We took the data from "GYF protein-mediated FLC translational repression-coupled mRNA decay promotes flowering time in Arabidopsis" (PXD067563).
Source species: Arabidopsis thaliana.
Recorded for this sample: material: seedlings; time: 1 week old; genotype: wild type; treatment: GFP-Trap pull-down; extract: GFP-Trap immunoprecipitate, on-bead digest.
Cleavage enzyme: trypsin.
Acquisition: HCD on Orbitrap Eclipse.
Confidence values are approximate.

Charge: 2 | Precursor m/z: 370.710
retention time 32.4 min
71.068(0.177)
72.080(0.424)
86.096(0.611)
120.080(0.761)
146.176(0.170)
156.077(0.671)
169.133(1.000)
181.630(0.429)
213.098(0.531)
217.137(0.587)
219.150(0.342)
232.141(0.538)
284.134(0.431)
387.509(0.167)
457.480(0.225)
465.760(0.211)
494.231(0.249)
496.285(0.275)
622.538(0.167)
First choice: LMVLAGH
Estimated confidence: 0.95
Not ruled out: none
Modifications: none
Calculated monoisotopic mass: 739.4051 Da
Share of listed intensity explained: 44%
Backbone bonds with an ion: 4 of 6
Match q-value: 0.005
Ion assignments:
71.068(0.177) <?>
72.080(0.424) <imm V>
86.096(0.611) <imm L/I>
120.080(0.761) <?>
146.176(0.170) <?>
156.077(0.671) <y1>
169.133(1.000) <?>
181.630(0.429) <?>
213.098(0.531) <y2>
217.137(0.587) <a2>
219.150(0.342) <?>
232.141(0.538) <?>
284.134(0.431) <y3>
387.509(0.167) <?>
457.480(0.225) <?>
465.760(0.211) <?>
494.231(0.249) <?>
496.285(0.275) <y5>
622.538(0.167) <?>